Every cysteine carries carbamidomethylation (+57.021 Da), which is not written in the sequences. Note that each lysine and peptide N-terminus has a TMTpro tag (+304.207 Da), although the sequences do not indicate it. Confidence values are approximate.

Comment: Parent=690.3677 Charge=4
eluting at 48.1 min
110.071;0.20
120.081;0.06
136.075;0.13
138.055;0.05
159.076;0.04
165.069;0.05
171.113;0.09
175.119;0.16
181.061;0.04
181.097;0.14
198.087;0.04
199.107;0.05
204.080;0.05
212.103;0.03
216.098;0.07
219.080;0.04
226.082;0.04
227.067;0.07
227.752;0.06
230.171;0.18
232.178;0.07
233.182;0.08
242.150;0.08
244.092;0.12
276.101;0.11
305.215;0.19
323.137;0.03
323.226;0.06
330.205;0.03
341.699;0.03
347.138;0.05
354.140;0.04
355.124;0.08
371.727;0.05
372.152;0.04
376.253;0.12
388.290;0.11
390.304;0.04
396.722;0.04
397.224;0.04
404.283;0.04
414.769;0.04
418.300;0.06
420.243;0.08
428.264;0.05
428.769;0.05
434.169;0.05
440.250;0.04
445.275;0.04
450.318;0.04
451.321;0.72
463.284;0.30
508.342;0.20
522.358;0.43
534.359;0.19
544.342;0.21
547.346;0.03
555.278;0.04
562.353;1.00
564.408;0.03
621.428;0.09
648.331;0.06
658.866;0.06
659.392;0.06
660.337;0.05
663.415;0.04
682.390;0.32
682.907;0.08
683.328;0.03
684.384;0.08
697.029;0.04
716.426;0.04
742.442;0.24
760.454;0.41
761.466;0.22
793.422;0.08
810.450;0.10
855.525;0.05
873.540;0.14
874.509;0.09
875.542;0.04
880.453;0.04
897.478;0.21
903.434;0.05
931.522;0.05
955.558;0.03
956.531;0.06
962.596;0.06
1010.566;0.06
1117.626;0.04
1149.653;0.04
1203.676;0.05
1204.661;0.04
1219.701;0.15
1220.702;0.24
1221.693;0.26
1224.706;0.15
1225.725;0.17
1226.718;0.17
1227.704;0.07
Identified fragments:
ion	m/z
y1	451.32
y2	522.36
y3	682.39
y3 2+	341.70
y4	810.45
y5	897.48
y6	1010.57
b1	376.25
b2	463.28
b3	562.35
b5	760.45
b6	873.54
y4-NH3	793.42
y5-NH3	880.45
b2-H2O	445.28
b3-H2O	544.34
b5-H2O	742.44
b6-H2O	855.53
a3	534.36
int. AS	159.08
int. PT-CO	171.11
int. PT-H2O	181.10
int. SQ-H2O	198.09
int. PT	199.11
int. SQ	216.10
int. AM(ox)	219.08
int. IQ	242.15
int. QD	244.09
int. M(ox)Q	276.10
int. AM(ox)Q	347.14
int. QDQ	372.15
int. SAM(ox)Q	434.17
int. PTIQ	440.25
int. PTIQD	555.28
whole tag	305.22
Candidate peptides: {"ASVPTIQDQASAM(ox)QLSQCAK": 0.99}
Modified residues: oxidation on M13 | Elemental formula: C103[13C]14H198N28[15N]4O39S2 | Monoisotopic mass: 2757.4286 Da | Backbone bonds with an ion: 11 of 19 | Protein match: Talin-1 (TLN1, Q9Y490) | Location: 1006-1025 | Residues the ladder does not order: P4-T5, Q7-Q14

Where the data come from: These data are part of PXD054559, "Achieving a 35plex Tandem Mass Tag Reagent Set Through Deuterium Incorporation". The material is from Homo sapiens. Cleaved with trypsin. Ion dissociation was performed by HCD.